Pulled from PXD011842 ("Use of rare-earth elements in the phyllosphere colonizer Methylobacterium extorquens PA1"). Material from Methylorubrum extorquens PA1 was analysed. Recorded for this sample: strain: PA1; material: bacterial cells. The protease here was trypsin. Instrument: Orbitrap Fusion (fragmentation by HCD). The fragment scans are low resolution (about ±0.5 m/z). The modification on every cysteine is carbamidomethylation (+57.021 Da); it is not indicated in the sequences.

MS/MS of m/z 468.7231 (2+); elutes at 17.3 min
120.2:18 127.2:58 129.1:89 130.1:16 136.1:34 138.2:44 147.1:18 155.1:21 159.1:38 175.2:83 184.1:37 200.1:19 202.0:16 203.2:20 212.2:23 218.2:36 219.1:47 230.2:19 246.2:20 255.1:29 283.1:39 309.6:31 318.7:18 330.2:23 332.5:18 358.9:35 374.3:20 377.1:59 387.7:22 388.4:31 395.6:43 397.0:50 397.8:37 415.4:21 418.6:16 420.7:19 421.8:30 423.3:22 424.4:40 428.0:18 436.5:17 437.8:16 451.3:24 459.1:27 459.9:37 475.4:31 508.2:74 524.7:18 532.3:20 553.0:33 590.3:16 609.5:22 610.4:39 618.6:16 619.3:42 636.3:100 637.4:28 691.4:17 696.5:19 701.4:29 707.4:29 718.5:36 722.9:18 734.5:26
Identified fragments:
  175.2 y1 +R
  246.2 y2 +A
  508.2 y4 +MM
  636.3 y5 +Q
  318.7 y5 2+
  707.4 y6 +A
  129.1 b2 +AG
  230.2 b3 +T
  691.4 b7
  212.2 b3-H2O
  532.3 a6
  459.9 p-H2O 2+
  637.4 y5 isotope
Plausible peptides:
1. AGTAQMMAR [99%]
Elemental formula: C36H65N13O12S2
Calculated mass: 935.4317 Da
Error: -0.1 ppm
Explained intensity: 28%
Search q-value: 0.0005
Neutral mass: 935.432 Da